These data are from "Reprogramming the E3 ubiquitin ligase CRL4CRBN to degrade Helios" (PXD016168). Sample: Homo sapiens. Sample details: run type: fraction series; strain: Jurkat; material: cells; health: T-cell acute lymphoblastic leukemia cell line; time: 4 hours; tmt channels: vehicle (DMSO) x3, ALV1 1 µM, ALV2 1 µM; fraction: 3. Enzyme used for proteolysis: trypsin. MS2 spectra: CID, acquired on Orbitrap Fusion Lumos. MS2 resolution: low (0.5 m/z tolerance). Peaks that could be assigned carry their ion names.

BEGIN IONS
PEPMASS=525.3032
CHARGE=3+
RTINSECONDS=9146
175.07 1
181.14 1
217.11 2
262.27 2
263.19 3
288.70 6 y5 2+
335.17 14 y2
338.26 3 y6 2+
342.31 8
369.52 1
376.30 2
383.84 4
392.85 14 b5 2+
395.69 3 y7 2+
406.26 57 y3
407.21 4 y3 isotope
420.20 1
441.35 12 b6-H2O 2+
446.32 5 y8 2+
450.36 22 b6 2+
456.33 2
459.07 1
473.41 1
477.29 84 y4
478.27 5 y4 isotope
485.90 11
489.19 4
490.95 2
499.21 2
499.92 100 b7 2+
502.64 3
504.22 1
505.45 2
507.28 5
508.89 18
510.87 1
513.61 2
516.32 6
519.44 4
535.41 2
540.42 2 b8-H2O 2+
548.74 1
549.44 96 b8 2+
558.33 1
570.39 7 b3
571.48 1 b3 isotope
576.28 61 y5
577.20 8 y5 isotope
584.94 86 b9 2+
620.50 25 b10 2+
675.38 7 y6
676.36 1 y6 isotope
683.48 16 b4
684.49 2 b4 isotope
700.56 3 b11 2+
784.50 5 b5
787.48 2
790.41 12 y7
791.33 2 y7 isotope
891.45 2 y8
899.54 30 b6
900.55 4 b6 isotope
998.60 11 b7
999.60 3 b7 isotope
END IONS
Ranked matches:
#1 [TMT6plex]-ILNITDVVAAC[Carbamidomethyl]R	99%
Chemical formula: C65[13C]4H121N18[15N]O20S | Calculated monoisotopic mass: 1572.8861 Da | Precursor error: +1.1 ppm | Share of listed intensity explained: 88% | Bonds covered: 9 of 11 | Protein: Nipped-B-like protein (NIPBL, Q6KC79)